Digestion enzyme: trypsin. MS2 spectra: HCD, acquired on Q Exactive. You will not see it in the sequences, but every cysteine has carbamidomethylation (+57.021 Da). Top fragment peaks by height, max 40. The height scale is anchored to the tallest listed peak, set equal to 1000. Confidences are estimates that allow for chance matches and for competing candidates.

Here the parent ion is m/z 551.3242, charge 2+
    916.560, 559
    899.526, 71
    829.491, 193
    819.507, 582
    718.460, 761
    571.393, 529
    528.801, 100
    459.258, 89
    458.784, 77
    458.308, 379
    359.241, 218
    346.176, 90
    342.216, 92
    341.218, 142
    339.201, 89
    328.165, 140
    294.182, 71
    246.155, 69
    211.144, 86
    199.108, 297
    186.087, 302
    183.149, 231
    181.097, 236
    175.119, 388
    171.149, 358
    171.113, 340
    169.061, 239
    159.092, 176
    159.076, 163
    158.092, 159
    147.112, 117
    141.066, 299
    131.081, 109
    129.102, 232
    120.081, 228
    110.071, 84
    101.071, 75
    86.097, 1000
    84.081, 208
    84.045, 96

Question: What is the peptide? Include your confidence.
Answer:
1) ANPTFLVIAR: 0.99

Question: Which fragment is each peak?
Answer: L/I immonium 86.097 | F immonium 120.081 | a(2) 158.092 | b(2)-NH3 169.061 | int(PT-CO) 171.113 | y(1) 175.119 | int(PT-H2O) 181.097 | b(2) 186.087 | int(PT) 199.108 | y(2) 246.155 | int(PTF-H2O) 328.165 | y(3)-NH3 342.216 | int(PTF) 346.176 | y(3) 359.241 | y(4) 458.308 | y(8)^2 458.784 | int(PTFL) 459.258 | y(5) 571.393 | y(6) 718.460 | y(7) 819.507 | y(8)-NH3 899.526 | y(8) 916.560

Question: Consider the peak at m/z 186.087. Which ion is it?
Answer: The peak at m/z 186.087 is the ion b(2), which here means the first 2 residues (AN), charge 1+.

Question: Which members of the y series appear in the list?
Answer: y1, y2, y3, y4, y5, y6, y7 and y8.

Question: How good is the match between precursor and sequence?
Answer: m/z (calc) = 551.3244; error = -0.3 ppm.